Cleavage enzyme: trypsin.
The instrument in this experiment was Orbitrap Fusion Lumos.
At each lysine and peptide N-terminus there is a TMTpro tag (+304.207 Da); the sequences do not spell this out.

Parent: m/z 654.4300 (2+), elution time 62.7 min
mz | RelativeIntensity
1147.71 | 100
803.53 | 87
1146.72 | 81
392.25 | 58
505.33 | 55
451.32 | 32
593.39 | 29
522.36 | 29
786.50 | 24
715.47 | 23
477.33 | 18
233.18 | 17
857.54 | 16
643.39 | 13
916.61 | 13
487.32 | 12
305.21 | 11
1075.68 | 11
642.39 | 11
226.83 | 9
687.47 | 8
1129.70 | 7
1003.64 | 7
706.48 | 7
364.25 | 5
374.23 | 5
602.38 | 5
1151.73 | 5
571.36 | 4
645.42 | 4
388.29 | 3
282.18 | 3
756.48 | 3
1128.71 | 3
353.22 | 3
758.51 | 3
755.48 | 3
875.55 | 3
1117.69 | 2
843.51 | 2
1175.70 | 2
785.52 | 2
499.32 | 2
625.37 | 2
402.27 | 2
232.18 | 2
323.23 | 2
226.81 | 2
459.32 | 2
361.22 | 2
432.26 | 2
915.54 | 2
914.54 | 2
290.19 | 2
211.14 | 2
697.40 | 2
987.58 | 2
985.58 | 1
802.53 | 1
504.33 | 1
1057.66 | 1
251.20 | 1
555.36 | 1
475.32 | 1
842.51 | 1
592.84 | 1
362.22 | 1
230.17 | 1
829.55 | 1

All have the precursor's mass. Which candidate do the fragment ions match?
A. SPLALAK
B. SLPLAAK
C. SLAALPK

Choice B, SLPLAAK. A count of matched b and y ions gives 8 for A, 13 for B and 7 for C.

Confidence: 0.99
Ions assigned: internal LP = 211.14; internal PLA = 282.18; cleaved tag = 305.21; internal PLAA = 353.22; a1 = 364.25; b1 = 392.25; y5++ = 402.27; y1 = 451.32; a2 = 477.33; b2-H2O = 487.32; b2 = 505.33; y2 = 522.36; y3 = 593.39; b3 = 602.38; precursor-H2O++ = 645.42; a4 = 687.47; y4 = 706.48; b4 = 715.47; a5 = 758.51; b5 = 786.50; y5 = 803.53; a6 = 829.55; b6 = 857.54; y6 = 916.61